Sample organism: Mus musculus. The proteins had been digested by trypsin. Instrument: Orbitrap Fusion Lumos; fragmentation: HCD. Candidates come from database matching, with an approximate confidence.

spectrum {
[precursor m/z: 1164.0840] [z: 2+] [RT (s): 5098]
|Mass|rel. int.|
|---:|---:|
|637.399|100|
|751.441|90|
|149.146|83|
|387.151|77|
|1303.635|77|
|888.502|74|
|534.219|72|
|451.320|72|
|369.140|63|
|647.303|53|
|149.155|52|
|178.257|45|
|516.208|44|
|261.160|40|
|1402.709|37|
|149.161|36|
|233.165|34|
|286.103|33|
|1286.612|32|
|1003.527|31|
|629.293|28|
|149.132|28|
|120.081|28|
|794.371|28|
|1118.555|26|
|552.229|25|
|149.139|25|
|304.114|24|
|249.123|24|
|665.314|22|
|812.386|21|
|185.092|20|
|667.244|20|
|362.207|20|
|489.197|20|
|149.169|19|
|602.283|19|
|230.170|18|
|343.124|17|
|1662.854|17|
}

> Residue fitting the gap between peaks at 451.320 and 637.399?
The step is 186.079; tryptophan (W) has residue mass 186.079 and matches it.

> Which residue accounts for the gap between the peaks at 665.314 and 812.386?
With a residue mass of 147.068, phenylalanine (F) matches the gap of 147.072.

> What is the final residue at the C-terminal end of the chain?
K (lysine).

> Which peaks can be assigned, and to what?
451.320 y1
637.399 y2
751.441 y3
888.502 y4
1003.527 y5
1118.555 y6
1303.635 y8
1402.709 y9
1662.854 y11
304.114 b3
552.229 b5
665.314 b6
812.386 b7
1286.612 y8-17
286.103 b3-18
387.151 b4-18
534.219 b5-18
647.303 b6-18
794.371 b7-18
233.165 int(FL-28)
249.123 int(TF)
261.160 int(FL)
362.207 int(TFL)
120.081 Imm-F

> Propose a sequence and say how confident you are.
SDTTFLFLVGQDDHNWK[TMTpro]
Confidence in the match: high

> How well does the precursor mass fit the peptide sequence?
The expected m/z is 1164.0850, making the error -0.9 ppm.